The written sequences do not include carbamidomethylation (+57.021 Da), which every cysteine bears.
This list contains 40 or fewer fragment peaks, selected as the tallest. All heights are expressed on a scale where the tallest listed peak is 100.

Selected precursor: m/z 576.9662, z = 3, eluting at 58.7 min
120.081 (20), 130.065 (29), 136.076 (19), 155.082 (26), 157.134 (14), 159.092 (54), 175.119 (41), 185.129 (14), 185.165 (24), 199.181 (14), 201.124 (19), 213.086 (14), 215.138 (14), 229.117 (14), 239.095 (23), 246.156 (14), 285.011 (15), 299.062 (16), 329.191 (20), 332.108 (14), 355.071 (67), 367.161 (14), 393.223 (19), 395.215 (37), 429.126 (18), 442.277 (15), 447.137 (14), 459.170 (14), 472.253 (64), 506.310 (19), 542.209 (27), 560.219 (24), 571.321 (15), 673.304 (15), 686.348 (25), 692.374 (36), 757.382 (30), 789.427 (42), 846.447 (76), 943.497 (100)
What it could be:
* LDDDTLLPGPDALFAR (99%)
Mods: none
Monoisotopic mass: 1727.8730 Da
Precursor error: +2.2 ppm
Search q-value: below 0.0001
Source protein: NAD(P)-binding domain-containing protein (FRAAL3819, Q0RJ51)
Peak annotations: imm. F 120.081 | PG internal 155.082 | AL-CO internal 157.134 | y1 175.119 | AL internal 185.129 | a2 201.124 | PD internal 213.086 | TL internal 215.138 | b2 229.117 | y2 246.156 | DDT internal 332.108 | PGPD internal 367.161 | y3 393.223 | y7++ 395.215 | DDDT internal 447.137 | b4 459.170 | y9++ 472.253 | y4 506.310 | b5-H2O 542.209 | b5 560.219 | b6 673.304 | y6 692.374 | y7 789.427 | y8 846.447 | y9 943.497

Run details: The sample was sourced from Frankia alni ACN14a. Experimental condition: strain: ACN14a. Proteolysis: trypsin. Spectra from Q Exactive.